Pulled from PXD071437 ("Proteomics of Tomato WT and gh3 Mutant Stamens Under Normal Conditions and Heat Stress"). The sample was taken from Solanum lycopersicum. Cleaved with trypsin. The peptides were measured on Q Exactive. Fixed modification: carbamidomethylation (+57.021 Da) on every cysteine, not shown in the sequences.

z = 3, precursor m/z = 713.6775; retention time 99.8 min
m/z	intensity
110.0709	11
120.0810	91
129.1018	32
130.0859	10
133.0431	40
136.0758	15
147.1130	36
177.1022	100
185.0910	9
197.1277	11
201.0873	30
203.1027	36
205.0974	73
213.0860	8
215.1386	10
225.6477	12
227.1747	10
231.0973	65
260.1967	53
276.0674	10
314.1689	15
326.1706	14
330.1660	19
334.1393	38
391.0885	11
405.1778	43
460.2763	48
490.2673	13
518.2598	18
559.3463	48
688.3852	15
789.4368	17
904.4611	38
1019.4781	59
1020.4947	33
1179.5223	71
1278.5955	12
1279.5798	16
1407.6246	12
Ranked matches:
- GFEALITEVCDDTEVAELK - 99%
Elemental formula: C92H147N21O35S; Theoretical neutral mass: 2138.0089 Da; Precursor mass error: +0.8 ppm; Backbone bonds with an ion: 15 of 18; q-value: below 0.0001; Taxon: Solanum lycopersicum
Annotated peaks: 147.1130 is y1+; 260.1967 is y2+; 460.2763 is y4+; 559.3463 is y5+; 688.3852 is y6+; 789.4368 is y7+; 904.4611 is y8+; 1019.4781 is y9+; 1179.5223 is y10+; 1278.5955 is y11+; 1407.6246 is y12+; 205.0974 is b2+; 334.1393 is b3+; 405.1778 is b4+; 518.2598 is b5+; 129.1018 is y1-H2O+; 130.0859 is y1-NH3+; 177.1022 is a2+; 490.2673 is a5+; 197.1277 is IT-H2O internal; 201.0873 is EA internal; 203.1027 is TE-CO internal; 213.0860 is TE-H2O internal; 215.1386 is IT internal; 227.1747 is LI internal; 231.0973 is TE internal; 314.1689 is EAL internal; 330.1660 is TEV internal; 391.0885 is CDD internal; 120.0810 is Imm-F; 133.0431 is Imm-C(cam)